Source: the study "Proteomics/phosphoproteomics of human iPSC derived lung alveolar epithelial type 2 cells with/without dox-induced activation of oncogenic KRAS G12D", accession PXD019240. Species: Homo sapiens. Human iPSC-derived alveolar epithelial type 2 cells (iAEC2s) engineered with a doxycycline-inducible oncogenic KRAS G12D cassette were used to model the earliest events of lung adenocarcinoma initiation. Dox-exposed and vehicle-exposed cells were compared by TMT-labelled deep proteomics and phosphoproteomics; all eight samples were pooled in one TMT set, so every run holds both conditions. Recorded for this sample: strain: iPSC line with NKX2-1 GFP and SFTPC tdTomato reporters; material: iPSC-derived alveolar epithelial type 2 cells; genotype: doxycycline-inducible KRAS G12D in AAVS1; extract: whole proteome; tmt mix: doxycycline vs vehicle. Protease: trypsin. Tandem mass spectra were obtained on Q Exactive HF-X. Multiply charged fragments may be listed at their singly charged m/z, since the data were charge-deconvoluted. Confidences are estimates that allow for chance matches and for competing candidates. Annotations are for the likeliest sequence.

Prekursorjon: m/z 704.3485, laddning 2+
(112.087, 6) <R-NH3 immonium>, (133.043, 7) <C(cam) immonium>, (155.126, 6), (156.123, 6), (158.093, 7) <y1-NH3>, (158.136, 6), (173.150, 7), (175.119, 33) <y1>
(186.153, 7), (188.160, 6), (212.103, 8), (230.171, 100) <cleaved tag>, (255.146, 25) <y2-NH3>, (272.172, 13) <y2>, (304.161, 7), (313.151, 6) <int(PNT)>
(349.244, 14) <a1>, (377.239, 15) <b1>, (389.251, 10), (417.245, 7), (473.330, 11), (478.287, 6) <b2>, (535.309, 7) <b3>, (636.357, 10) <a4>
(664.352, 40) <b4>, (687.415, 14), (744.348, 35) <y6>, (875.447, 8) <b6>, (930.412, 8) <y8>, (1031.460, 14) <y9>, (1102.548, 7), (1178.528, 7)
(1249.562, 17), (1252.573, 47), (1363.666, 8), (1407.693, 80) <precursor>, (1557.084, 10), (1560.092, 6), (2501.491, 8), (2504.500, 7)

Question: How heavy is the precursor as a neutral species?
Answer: 1406.682 Da, the result of (m/z minus 1.00728) times 2.

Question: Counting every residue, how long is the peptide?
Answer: 10 residues.

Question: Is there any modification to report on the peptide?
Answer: Yes, the following: a TMT 6/10/11-plex tag on the N-terminus and carbamidomethylation on C8.

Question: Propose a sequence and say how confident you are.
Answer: [TMT6plex]-FTGEPNTC[Carbamidomethyl]PR
Chance of being right: 0.99

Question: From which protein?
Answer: Cysteine-rich protein 2 (CRIP2, P52943), residues 119 to 128.

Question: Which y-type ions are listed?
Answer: y1, y2, y6, y8 and y9.

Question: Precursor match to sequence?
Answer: The deviation from the calculated m/z of 704.3480 is +0.6 ppm.